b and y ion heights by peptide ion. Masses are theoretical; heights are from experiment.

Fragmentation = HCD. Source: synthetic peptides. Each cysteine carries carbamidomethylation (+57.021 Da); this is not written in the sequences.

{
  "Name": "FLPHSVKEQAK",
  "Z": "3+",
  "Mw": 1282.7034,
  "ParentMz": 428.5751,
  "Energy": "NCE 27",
  "mz": [512.283,463.756,789.446,261.160,568.825,147.113,702.414,603.346,475.251,395.227,926.505,218.150,495.271,346.208],
  "ab": [999,187,141,85,60,38,19,14,14,12,12,12,9,8],
  "annotation": ["y9++","y8++","y7","b2","y10++","y1","y6","y5","y4","y7++","y8","y2","b4","y3"]
}

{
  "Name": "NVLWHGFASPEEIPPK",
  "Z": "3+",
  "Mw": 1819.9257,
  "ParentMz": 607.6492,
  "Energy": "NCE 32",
  "mz": [341.218,405.224,654.833,809.440,214.119,244.166,804.414,1171.599,712.388,454.302,896.472,967.509,583.345,327.203,747.872,925.468,854.431,147.113,448.740,1114.578,1012.500,650.341,1308.658,707.362,853.949,1367.638,513.282,1238.595,555.280,427.719],
  "ab": [999,300,230,211,195,147,114,104,93,79,58,49,42,40,40,36,34,32,26,24,24,18,17,16,12,10,7,5,5,3],
  "annotation": ["y3","y7++","y12++","y7","b2","y2","y14++","y11","y6","y4","y8","y9","y5","b3","y13++","b8","b7","y1","y8++","y10","b9","b5","y12","b6","y15++","b12","b4","b11","b10++","b7++"]
}

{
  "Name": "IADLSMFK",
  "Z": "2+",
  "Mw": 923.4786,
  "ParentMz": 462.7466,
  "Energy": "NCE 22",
  "mz": [740.365,811.402,185.128,625.338,512.254,300.155,294.181,425.222,147.113,413.239,406.205,631.312,778.380,370.686],
  "ab": [999,764,412,118,111,102,39,25,25,11,6,4,4,1],
  "annotation": ["y6","y7","b2","y5","y4","b3","y2","y3","y1","b4","y7++","b6","b7","y6++"]
}

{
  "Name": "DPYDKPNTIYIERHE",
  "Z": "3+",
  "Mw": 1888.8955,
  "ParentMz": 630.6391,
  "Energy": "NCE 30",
  "mz": [846.410,683.347,570.263,839.415,423.709,636.323,931.416,757.884,213.087,700.370,466.211,376.150,441.220,491.177,959.495,148.060,342.177,1044.500,1271.638,285.119,480.251,619.272,522.753,221.114,1060.542,604.285,1207.563,803.399,530.775,887.942,587.796,285.635,415.688],
  "ab": [999,444,296,281,259,219,195,195,169,167,134,101,98,91,90,82,78,71,69,60,45,42,34,25,24,24,24,21,19,18,12,10,6],
  "annotation": ["y6","y5","y4","y13++","y6++","y10++","b8","y12++","b2","y11++","b8++","b3","y3","b4","y7","y1","y5++","b9","y10","y2","y7++","b5","b9++","y3++","y8","b10++","b10","b13++","y8++","y14++","y9++","y4++","b7++"]
}

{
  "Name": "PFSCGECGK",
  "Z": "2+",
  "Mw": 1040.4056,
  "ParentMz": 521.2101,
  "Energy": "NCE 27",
  "mz": [797.292,944.360,245.128,710.260,550.229,364.165,332.160,472.684,204.134,147.113,678.255,492.191,493.208,838.286,895.307,355.633,399.149],
  "ab": [999,440,287,143,108,94,72,62,44,32,22,22,20,14,10,9,9],
  "annotation": ["y7","y8","b2","y6","y5","y3","b3","y8++","y2","y1","b6","b4","y4","b7","b8","y6++","y7++"]
}

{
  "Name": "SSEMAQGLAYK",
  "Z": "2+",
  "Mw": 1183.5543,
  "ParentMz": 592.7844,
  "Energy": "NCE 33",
  "mz": [750.414,881.455,551.319,304.114,679.377,381.213,147.113,175.071,310.176,1010.498,435.154,494.297,505.752,549.268,340.192],
  "ab": [999,658,605,546,437,433,404,356,340,220,84,73,54,53,38],
  "annotation": ["y7","y8","y5","b3","y6","y3","y1","b2","y2","y9","b4","y4","y9++","y10++","y6++"]
}

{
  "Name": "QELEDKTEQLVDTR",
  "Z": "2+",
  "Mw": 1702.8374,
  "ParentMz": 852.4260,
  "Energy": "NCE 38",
  "mz": [276.167,961.495,258.108,1089.590,860.447,731.405,1204.617,175.119,371.193,391.194,1333.659,603.346,1446.743,490.262,844.405,545.299,500.235,602.812,723.875,973.447],
  "ab": [999,279,153,136,130,102,100,96,77,75,75,65,47,47,27,17,15,14,7,6],
  "annotation": ["y2","y8","b2","y9","y7","y6","y10","y1","b3","y3","y11","y5","y12","y4","b7","y9++","b4","y10++","y12++","b8"]
}

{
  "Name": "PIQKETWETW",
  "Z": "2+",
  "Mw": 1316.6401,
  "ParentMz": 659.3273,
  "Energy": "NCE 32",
  "mz": [205.097,306.145,211.144,339.203,697.388,883.467,1012.510,1113.557,1107.510,596.340,467.298,442.237,979.452,1220.595,506.759],
  "ab": [999,922,324,300,225,219,203,189,140,128,115,93,90,88,60],
  "annotation": ["y1","y2","b2","b3","b6","b7","b8","b9","y8","b5","b4","b7++","y7","y9","b8++"]
}

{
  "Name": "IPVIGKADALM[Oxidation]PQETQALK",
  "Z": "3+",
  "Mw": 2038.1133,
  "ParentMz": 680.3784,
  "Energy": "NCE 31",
  "mz": [914.494,680.842,457.751,865.461,211.144,310.213,147.113,689.383,963.522,914.995,808.919,433.261,817.441,531.268,560.340,1061.530,563.320,260.197,331.234,423.297,1125.634,1360.678,1431.715,489.803,1174.614,459.293],
  "ab": [999,460,405,234,199,180,139,112,95,94,83,78,76,72,71,69,57,51,43,40,37,24,24,22,22,19],
  "annotation": ["y8","y12++","y8++","y16++","b2","b3","y1","y6","y18++","y17++","y15++","b9++","y7","y9++","y5","y9","b11++","y2","y3","b4","b11","y12","y13","b10++","y10","y4"]
}

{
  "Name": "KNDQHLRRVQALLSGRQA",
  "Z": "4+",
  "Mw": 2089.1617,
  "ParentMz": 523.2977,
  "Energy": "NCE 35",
  "mz": [654.696,578.340,616.682,518.268,631.352,431.236,358.172,572.992,744.436,487.280,535.653,730.416,524.974,625.026,449.585,243.145,316.180,673.874,259.638,599.854,574.326,218.114,374.215,489.967],
  "ab": [999,220,179,139,137,46,20,20,17,16,14,13,11,10,9,8,8,8,7,7,7,7,5,5],
  "annotation": ["y17+++","y15+++","y16+++","y5","y6","y4","b3","b15+++","y7","b12+++","y14+++","b12++","b13+++","b16+++","b11+++","b2","y6++","b11++","y5++","y11++","b9++","y2","y3","y13+++"]
}

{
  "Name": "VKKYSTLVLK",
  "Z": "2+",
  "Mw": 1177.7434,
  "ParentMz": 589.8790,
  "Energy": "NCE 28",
  "mz": [951.587,823.492,540.345,476.297,228.171,147.113,660.429,260.197,919.561,820.493,519.329,1032.645,359.265,356.266,460.284,1079.682,573.397,410.750],
  "ab": [999,612,416,269,252,230,225,177,122,98,78,75,48,46,35,35,26,19],
  "annotation": ["y8","y7","y9++","y8++","b2","y1","y6","y2","b8","b7","b4","b9","y3","b3","b8++","y9","y5","b7++"]
}